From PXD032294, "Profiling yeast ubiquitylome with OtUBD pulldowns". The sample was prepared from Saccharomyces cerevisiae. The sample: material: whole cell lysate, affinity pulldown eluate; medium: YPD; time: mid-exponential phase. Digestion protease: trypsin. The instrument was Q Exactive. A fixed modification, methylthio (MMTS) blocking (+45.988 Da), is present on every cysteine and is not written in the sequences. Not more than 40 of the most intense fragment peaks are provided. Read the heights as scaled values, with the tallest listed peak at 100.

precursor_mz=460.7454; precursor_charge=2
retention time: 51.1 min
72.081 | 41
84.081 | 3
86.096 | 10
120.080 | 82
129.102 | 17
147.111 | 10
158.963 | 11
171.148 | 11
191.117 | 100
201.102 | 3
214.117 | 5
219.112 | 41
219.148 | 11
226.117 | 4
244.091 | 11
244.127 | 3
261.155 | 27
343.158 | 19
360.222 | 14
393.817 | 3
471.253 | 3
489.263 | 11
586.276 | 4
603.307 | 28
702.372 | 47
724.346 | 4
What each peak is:
y1 +K 147.111
y2 +N 261.155
y3 +V 360.222
y4 +E 489.263
y5 +N 603.307
y6 +V 702.372
b2 +AF 219.112
y1-H2O 129.102
y2-NH3 244.127
y4-H2O 471.253
y5-NH3 586.276
b2-H2O 201.102
a2 191.117
VN internal 214.117
NE internal 244.091
VNE internal 343.158
Imm-V 72.081
Imm-K-NH3 84.081
Imm-F 120.080
Possible identities:
- AFVNEVNK, 99%
Modifications: none; Formula: C41H65N11O13; Theoretical neutral mass: 919.4763 Da; Error: -0.1 ppm; Explained intensity: 90%; Bonds covered: 6 of 7; Species: Saccharomyces cerevisiae; Order not shown by the fragments: A1-F2